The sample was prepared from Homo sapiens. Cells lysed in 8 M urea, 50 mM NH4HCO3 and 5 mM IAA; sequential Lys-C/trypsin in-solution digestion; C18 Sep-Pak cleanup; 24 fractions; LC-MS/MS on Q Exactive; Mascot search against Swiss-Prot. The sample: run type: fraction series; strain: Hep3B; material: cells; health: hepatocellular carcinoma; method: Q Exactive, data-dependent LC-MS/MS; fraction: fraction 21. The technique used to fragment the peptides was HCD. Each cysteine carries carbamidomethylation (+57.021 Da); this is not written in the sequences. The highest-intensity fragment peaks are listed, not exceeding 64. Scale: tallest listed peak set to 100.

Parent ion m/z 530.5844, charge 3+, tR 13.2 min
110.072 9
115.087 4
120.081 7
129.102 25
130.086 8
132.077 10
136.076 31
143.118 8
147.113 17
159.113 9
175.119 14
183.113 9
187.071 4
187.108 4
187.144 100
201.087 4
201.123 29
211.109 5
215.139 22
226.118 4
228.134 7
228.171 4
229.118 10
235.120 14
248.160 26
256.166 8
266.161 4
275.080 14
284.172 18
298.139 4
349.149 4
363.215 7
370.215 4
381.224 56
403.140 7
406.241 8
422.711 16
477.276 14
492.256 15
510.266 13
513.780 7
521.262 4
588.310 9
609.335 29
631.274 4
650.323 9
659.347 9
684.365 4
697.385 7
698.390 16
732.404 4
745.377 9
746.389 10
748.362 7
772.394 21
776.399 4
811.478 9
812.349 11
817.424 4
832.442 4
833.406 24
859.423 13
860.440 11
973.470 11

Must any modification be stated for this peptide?
None to report.

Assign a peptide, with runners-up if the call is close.
TLNCQNSYVEPHK
Estimated confidence: 99%

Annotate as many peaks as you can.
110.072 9 immonium H
115.087 4 ?
120.081 7 ?
129.102 25 y1-18
130.086 8 y1-17
132.077 10 ?
136.076 31 immonium Y
143.118 8 ?
147.113 17 y1
159.113 9 ?
175.119 14 ?
183.113 9 ?
187.071 4 ?
187.108 4 ?
187.144 100 a2
201.087 4 ?
201.123 29 int. VE-28
211.109 5 int. VE-18
215.139 22 b2
226.118 4 ?
228.134 7 int. LN
228.171 4 ?
229.118 10 int. VE
235.120 14 int. PH
248.160 26 ?
256.166 8 ?
266.161 4 y2-18
275.080 14 int. NC
284.172 18 y2
298.139 4 ?
349.149 4 ?
363.215 7 y3-18
370.215 4 ?
381.224 56 y3
403.140 7 int. NCQ
406.241 8 ?
422.711 16 ?
477.276 14 ?
492.256 15 y4-18
510.266 13 y4
513.780 7 ?
521.262 4 ?
588.310 9 ?
609.335 29 y5
631.274 4 ?
650.323 9 ?
659.347 9 ?
684.365 4 ?
697.385 7 ?
698.390 16 ?
732.404 4 ?
745.377 9 ?
746.389 10 ?
748.362 7 ?
772.394 21 y6
776.399 4 ?
811.478 9 ?
812.349 11 ?
817.424 4 ?
832.442 4 ?
833.406 24 ?
859.423 13 y7
860.440 11 ?
973.470 11 y8

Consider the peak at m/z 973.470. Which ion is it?
At m/z 973.470 the ion is y8, which denotes the last 8 residues (NSYVEPHK), charge 1+.